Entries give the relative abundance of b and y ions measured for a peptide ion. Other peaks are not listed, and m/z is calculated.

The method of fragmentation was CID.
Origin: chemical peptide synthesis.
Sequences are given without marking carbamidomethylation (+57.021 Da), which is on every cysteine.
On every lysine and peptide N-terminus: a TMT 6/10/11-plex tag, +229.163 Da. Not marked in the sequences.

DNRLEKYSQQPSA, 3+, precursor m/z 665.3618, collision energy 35
1) 274.140 ... 14 y3
2) 308.174 ... 2 b3(2+)
3) 345.197 ... 32 b1
4) 364.716 ... 2 b4(2+)
5) 429.238 ... 5 b5(2+)
6) 459.240 ... 2 b2
7) 569.309 ... 2 y8(2+)
8) 607.867 ... 5 b6(2+)
9) 615.341 ... 2 b3
10) 633.830 ... 3 y9(2+)
11) 689.398 ... 5 b7(2+)
12) 690.372 ... 1 y10(2+)
13) 728.425 ... 1 b4
14) 732.914 ... 5 b8(2+)
15) 768.423 ... 3 y11(2+)
16) 780.352 ... 4 y7
17) 796.943 ... 16 b9(2+)
18) 825.444 ... 100 y12(2+)
19) 857.468 ... 3 b5
20) 860.973 ... 89 b10(2+)
21) 1137.610 ... 3 y8

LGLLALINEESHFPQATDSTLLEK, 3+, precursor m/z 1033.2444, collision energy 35
1) 343.254 ... 4 b1
2) 376.276 ... 9 y1
3) 400.276 ... 2 b2
4) 505.318 ... 9 y2
5) 513.360 ... 8 b3
6) 618.402 ... 9 y3
7) 626.444 ... 10 b4
8) 667.872 ... 2 y10(2+)
9) 697.481 ... 13 b5
10) 716.398 ... 6 y11(2+)
11) 731.486 ... 7 y4
12) 760.438 ... 33 b12(2+)
13) 789.932 ... 12 y12(2+)
14) 810.565 ... 19 b6
15) 832.534 ... 6 y5
16) 833.972 ... 36 b13(2+)
17) 858.462 ... 5 y13(2+)
18) 882.498 ... 3 b14(2+)
19) 901.978 ... 11 y14(2+)
20) 919.566 ... 22 y6
21) 923.649 ... 18 b7
22) 946.528 ... 12 b15(2+)
23) 966.499 ... 4 y15(2+)
24) 982.046 ... 9 b16(2+)
25) 1037.692 ... 4 b8
26) 1088.042 ... 4 y17(2+)
27) 1090.083 ... 19 b18(2+)
28) 1133.599 ... 3 b19(2+)
29) 1135.641 ... 12 y8
30) 1144.584 ... 4 y18(2+)
31) 1166.735 ... 9 b9
32) 1184.123 ... 3 b20(2+)
33) 1201.126 ... 5 y19(2+)
34) 1206.678 ... 9 y9
35) 1236.645 ... 3 y20(2+)
36) 1240.665 ... 6 b21(2+)
37) 1293.187 ... 3 y21(2+)
38) 1295.777 ... 17 b10
39) 1297.207 ... 7 b22(2+)
40) 1334.736 ... 4 y10
41) 1349.729 ... 1 y22(2+)
42) 1361.729 ... 13 b23(2+)
43) 1378.239 ... 6 y23(2+)
44) 1382.809 ... 21 b11
45) 1431.789 ... 100 y11
46) 1519.868 ... 6 b12
47) 1578.858 ... 12 y12
48) 1666.937 ... 8 b13
49) 1715.917 ... 1 y13

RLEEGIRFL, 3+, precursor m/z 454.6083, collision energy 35
1) 193.639 ... 5 b1(2+)
2) 279.170 ... 5 y2
3) 314.703 ... 21 b3(2+)
4) 367.713 ... 100 y6(2+)
5) 379.224 ... 26 b4(2+)
6) 407.735 ... 16 b5(2+)
7) 435.271 ... 26 y3
8) 464.277 ... 16 b6(2+)
9) 548.355 ... 5 y4
10) 605.377 ... 42 y5
11) 734.420 ... 16 y6

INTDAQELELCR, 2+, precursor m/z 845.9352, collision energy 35
1) 335.150 ... 2 y2
2) 343.254 ... 13 b1
3) 448.234 ... 17 y3
4) 457.297 ... 11 b2
5) 474.234 ... 1 y7(2+)
6) 558.345 ... 6 b3
7) 577.276 ... 8 y4
8) 673.372 ... 100 b4
9) 674.812 ... 16 y11(2+)
10) 690.360 ... 28 y5
11) 744.409 ... 10 b5
12) 819.403 ... 11 y6
13) 872.468 ... 14 b6
14) 947.461 ... 8 y7
15) 1001.510 ... 37 b7
16) 1018.499 ... 98 y8
17) 1114.594 ... 15 b8
18) 1133.526 ... 10 y9
19) 1234.573 ... 12 y10
20) 1243.637 ... 28 b9
21) 1348.616 ... 41 y11
22) 1356.721 ... 10 b10
23) 1516.751 ... 8 b11

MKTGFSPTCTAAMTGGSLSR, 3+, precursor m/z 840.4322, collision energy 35
1) 288.659 ... 5 y6(2+)
2) 359.738 ... 11 b2(2+)
3) 361.211 ... 2 b1
4) 375.235 ... 4 y3
5) 410.262 ... 2 b3(2+)
6) 438.772 ... 7 b4(2+)
7) 462.267 ... 4 y4
8) 475.740 ... 4 y10(2+)
9) 512.307 ... 16 b5(2+)
10) 519.289 ... 5 y5
11) 576.310 ... 20 y6
12) 604.349 ... 5 b7(2+)
13) 606.279 ... 5 y12(2+)
14) 654.873 ... 4 b8(2+)
15) 656.803 ... 9 y13(2+)
16) 677.358 ... 36 y7
17) 705.329 ... 5 y14(2+)
18) 718.469 ... 27 b2
19) 748.845 ... 7 y15(2+)
20) 808.398 ... 79 y8
21) 819.516 ... 100 b3
22) 820.931 ... 32 b11(2+)
23) 822.379 ... 41 y16(2+)
24) 850.890 ... 11 y17(2+)
25) 856.449 ... 55 b12(2+)
26) 876.538 ... 7 b4
27) 879.435 ... 41 y9
28) 901.414 ... 5 y18(2+)
29) 921.969 ... 18 b13(2+)
30) 950.472 ... 36 y10
31) 972.493 ... 16 b14(2+)
32) 1001.004 ... 7 b15(2+)
33) 1023.606 ... 20 b5
34) 1029.515 ... 7 b16(2+)
35) 1051.520 ... 23 y11
36) 1073.031 ... 11 b17(2+)
37) 1080.043 ... 20 y19(2+)
38) 1110.638 ... 25 b6
39) 1129.573 ... 5 b18(2+)
40) 1173.089 ... 20 b19(2+)
41) 1207.691 ... 4 b7
42) 1211.551 ... 12 y12
43) 1308.739 ... 5 b8
44) 1312.598 ... 7 y13
45) 1409.651 ... 16 y14
46) 1496.683 ... 5 y15

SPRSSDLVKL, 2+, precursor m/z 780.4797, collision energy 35
1) 317.202 ... 3 b1
2) 430.227 ... 1 b6(2+)
3) 486.769 ... 1 b7(2+)
4) 489.360 ... 13 y2
5) 536.303 ... 3 b8(2+)
6) 570.356 ... 6 b3
7) 588.428 ... 9 y3
8) 622.382 ... 10 y9(2+)
9) 657.388 ... 4 b4
10) 701.512 ... 100 y4
11) 714.932 ... 44 b9(2+)
12) 744.420 ... 4 b5
13) 816.539 ... 3 y5
14) 859.447 ... 80 b6
15) 903.571 ... 3 y6
16) 972.531 ... 5 b7
17) 990.603 ... 7 y7
18) 1071.600 ... 11 b8
19) 1243.757 ... 3 y9